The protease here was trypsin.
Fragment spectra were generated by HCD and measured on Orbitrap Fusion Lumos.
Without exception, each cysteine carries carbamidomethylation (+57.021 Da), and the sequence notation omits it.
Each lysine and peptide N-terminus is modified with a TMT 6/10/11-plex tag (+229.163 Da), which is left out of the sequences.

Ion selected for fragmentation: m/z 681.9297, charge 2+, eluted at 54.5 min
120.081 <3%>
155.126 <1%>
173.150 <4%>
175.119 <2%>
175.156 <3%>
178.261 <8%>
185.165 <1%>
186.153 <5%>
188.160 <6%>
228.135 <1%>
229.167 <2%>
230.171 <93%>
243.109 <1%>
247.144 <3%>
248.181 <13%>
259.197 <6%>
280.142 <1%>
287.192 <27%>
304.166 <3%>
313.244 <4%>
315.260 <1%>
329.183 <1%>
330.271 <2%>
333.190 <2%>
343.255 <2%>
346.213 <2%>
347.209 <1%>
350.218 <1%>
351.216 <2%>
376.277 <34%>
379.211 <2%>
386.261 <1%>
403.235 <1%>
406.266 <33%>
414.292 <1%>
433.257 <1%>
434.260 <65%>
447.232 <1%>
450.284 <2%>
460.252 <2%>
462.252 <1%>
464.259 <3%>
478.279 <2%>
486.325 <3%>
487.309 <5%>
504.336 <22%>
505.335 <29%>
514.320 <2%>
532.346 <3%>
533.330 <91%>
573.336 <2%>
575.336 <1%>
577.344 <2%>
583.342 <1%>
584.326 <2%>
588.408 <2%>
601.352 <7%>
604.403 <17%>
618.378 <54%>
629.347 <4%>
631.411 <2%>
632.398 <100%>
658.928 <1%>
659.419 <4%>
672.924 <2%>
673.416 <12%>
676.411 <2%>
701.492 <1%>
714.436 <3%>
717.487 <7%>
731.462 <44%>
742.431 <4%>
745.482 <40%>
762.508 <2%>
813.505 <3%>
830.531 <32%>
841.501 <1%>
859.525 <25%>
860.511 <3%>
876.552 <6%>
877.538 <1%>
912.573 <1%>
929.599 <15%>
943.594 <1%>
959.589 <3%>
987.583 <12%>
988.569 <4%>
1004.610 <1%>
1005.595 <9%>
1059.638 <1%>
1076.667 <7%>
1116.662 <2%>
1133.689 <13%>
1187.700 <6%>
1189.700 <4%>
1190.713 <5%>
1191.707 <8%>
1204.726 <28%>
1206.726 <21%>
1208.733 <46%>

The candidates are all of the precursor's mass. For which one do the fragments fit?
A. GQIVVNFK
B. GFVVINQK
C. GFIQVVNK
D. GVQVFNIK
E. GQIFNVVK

It's B: GFVVINQK.

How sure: 0.99
Fragment matches: y1 at 376.28 | y2 at 504.34 | y3 at 618.38 | y4 at 731.46 | y5 at 830.53 | y6 at 929.60 | y7 at 1076.67 | b1 at 287.19 | b2 at 434.26 | b3 at 533.33 | b4 at 632.40 | b5 at 745.48 | b6 at 859.53 | b7 at 987.58 | y2-H2O at 486.33 | y2-NH3 at 487.31 | y3-NH3 at 601.35 | y4-NH3 at 714.44 | y5-NH3 at 813.51 | y6-NH3 at 912.57 | y7-NH3 at 1059.64 | a1 at 259.20 | a2 at 406.27 | a3 at 505.34 | a4 at 604.40 | a5 at 717.49 | a7 at 959.59 | precursor-H2O++ at 672.92 | precursor-NH3++ at 673.42 | internal IN at 228.14 | internal NQ at 243.11 | internal FV at 247.14 | internal FVV at 346.21 | imm F at 120.08 | whole tag at 230.17